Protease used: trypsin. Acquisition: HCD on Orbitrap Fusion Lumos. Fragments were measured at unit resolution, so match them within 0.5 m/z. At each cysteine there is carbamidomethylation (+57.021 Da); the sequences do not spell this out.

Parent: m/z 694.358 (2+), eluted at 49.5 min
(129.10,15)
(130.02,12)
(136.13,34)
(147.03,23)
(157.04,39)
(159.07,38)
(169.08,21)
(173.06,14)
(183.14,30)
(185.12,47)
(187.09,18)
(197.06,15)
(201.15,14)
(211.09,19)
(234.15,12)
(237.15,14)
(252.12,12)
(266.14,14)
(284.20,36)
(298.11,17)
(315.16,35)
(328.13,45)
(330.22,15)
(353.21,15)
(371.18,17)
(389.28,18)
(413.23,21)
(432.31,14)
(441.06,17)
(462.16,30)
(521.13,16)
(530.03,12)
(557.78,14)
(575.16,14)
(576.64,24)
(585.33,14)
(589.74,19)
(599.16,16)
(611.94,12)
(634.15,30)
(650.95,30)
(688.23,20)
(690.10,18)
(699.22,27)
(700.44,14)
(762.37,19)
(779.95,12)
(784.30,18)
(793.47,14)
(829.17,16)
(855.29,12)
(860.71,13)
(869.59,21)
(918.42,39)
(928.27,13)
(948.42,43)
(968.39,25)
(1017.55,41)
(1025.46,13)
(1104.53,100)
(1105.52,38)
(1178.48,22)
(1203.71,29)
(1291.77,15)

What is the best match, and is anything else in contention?
SPVSVDDLWLEK, almost certain

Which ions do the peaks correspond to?
y1-H2O: 129.10
y1: 147.03
a2: 157.04
immonium W: 159.07
b2: 185.12
b3-H2O: 266.14
b3: 284.20
b4-H2O: 353.21
b4: 371.18
y3: 389.28
y4: 575.16
b6: 585.33
y11^2: 650.95
y5: 688.23
y7: 918.42
y8: 1017.55
y9: 1104.53
y9 13C: 1105.52
y10: 1203.71

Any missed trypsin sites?
No, none.

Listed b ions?
b2, b3, b4 and b6.